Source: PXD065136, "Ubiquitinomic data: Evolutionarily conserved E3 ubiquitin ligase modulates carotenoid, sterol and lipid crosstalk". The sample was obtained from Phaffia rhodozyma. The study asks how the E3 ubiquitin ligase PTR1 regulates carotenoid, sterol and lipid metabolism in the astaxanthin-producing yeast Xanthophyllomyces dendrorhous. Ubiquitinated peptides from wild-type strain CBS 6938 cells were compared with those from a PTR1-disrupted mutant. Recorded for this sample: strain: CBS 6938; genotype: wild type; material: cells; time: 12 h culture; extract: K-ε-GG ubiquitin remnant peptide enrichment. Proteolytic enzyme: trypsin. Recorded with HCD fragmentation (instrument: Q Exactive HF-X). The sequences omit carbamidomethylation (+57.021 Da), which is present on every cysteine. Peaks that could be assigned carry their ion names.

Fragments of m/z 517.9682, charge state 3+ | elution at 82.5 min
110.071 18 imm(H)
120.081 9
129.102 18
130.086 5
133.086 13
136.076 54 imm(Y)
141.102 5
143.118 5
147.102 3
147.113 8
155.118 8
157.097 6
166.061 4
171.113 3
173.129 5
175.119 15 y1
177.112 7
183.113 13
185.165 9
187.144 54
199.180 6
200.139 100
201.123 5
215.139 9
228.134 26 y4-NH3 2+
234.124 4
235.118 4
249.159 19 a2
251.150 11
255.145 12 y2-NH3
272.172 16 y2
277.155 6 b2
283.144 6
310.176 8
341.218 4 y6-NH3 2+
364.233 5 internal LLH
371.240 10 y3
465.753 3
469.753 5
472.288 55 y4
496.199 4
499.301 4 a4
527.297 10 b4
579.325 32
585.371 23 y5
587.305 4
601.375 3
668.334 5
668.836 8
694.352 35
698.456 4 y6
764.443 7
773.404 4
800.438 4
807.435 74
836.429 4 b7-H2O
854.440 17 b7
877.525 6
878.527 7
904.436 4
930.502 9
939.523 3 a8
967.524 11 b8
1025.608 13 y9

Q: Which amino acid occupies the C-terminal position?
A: It is arginine (R).

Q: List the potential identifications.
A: YLLHPTEILTVPR
Conf.: 0.99
Other possibilities: none

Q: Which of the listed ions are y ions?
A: y1, y2, y3, y4, y5, y6 and y9.

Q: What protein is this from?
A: Large ribosomal subunit protein bL21m (A0A0F7SWE5), residues 84 to 96.

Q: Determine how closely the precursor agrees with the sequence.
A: The calculated value is m/z 517.9680, and the resulting error is +0.5 ppm.

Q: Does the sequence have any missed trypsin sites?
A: Zero missed sites.